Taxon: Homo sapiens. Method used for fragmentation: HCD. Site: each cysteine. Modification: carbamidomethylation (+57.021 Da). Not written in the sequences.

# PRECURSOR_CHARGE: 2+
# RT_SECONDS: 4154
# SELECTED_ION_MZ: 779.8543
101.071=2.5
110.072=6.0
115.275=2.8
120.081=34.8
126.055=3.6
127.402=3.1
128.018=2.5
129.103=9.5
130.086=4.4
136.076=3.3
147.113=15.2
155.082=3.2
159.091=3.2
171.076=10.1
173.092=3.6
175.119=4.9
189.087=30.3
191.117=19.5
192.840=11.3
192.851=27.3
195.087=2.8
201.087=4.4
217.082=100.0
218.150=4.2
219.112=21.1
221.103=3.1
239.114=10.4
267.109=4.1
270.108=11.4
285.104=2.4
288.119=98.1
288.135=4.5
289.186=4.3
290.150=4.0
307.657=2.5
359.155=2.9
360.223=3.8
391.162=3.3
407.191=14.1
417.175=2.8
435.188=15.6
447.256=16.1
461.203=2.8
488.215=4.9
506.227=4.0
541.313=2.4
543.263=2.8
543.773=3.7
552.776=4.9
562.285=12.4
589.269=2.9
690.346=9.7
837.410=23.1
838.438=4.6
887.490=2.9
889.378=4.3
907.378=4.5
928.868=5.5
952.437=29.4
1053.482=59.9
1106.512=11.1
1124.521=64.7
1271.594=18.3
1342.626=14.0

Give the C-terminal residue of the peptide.
Lysine, i.e. K.

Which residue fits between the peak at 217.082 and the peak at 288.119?
That is a gap of 71.037, so it matches alanine (A) (residue mass 71.037).

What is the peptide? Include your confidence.
1) SEAFATDFQDSAAAK 99%

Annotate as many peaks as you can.
y1+ 147.11, y2+ 218.15, y3+ 289.19, y4+ 360.22, y5+ 447.26, y6+ 562.29, y7+ 690.35, y8+ 837.41, y9+ 952.44, y10+ 1053.48, y11+ 1124.52, y12+ 1271.59, y13+ 1342.63, b2+ 217.08, b3+ 288.12, b4+ 435.19, b5+ 506.23, y1-H2O+ 129.10, y1-NH3+ 130.09, y11-H2O+ 1106.51, b3-H2O+ 270.11, b4-H2O+ 417.18, b5-H2O+ 488.22, a2+ 189.09, a4+ 407.19, internal AT-H2O 155.08, internal AT 173.09, internal AF-CO 191.12, internal EA 201.09, internal AF 219.11, internal AFA 290.15, internal DFQ 391.16, imm. Q 101.07, imm. F 120.08

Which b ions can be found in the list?
b2, b3, b4 and b5.

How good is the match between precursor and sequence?
The calculated m/z is 779.8546, so the error is -0.4 ppm.